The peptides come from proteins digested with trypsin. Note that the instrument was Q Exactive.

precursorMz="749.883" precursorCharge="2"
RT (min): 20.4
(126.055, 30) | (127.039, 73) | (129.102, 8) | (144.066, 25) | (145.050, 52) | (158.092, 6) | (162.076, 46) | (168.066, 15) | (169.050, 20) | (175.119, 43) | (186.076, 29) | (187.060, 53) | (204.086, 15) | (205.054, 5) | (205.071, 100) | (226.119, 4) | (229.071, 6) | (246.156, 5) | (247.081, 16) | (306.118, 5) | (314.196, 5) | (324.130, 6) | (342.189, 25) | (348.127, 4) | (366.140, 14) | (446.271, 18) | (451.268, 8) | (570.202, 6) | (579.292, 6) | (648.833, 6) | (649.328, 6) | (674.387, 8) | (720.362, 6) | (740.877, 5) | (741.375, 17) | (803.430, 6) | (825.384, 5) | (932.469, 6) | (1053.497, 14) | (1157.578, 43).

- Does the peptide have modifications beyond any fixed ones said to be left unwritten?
  None.

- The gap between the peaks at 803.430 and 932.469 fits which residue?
  The residue mass of glutamate (E) is 129.043, which matches the gap of 129.039.

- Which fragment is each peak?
  y1 at 175.119, y2 at 246.156, y4 at 446.271, y6 at 674.387, y7 at 803.430, y8 at 932.469, y10 at 1157.578, y10 2+ at 579.292, b3 at 342.189, b7 at 825.384, b9 at 1053.497, y11-NH3 2+ at 648.833, a2 at 158.092, a3 at 314.196, parent-H2O 2+ at 740.877, parent-NH3 2+ at 741.375

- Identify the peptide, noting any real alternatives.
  {"ANRPQEEVESIAR": 0.99}